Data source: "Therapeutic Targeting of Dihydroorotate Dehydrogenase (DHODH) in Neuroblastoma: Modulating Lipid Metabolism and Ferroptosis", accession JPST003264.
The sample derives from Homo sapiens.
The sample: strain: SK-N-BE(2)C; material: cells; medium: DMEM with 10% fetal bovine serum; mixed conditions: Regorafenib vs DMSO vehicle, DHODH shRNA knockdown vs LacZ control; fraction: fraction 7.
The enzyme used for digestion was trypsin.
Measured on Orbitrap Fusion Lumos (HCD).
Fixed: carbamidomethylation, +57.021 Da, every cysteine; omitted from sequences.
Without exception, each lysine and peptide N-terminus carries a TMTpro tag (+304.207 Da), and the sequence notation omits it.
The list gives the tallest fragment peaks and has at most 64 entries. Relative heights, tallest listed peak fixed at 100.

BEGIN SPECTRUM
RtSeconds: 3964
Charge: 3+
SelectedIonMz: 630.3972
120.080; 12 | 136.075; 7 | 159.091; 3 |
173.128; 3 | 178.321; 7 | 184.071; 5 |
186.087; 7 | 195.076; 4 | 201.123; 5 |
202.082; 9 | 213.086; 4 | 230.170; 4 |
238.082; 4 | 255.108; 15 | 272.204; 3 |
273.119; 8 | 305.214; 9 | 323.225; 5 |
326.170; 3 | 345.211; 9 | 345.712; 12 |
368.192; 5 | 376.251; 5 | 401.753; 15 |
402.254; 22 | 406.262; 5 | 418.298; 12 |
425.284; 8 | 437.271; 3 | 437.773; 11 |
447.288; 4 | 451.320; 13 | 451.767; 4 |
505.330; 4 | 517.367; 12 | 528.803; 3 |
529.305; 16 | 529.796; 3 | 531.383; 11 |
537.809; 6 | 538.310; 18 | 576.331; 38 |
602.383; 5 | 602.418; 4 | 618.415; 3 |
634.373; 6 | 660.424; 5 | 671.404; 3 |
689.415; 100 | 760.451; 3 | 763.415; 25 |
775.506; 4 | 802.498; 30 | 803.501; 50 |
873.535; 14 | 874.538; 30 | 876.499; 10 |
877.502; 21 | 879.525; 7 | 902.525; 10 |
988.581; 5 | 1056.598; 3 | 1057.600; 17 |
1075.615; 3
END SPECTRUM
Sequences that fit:
#1 LALYNLLAYVK 0.50
Precursor neutral mass: 1888.170 Da
Fragment annotation:
451.320 y1
418.298 b1
305.214 tag ion
136.075 Y immonium
879.525 b5
602.418 b3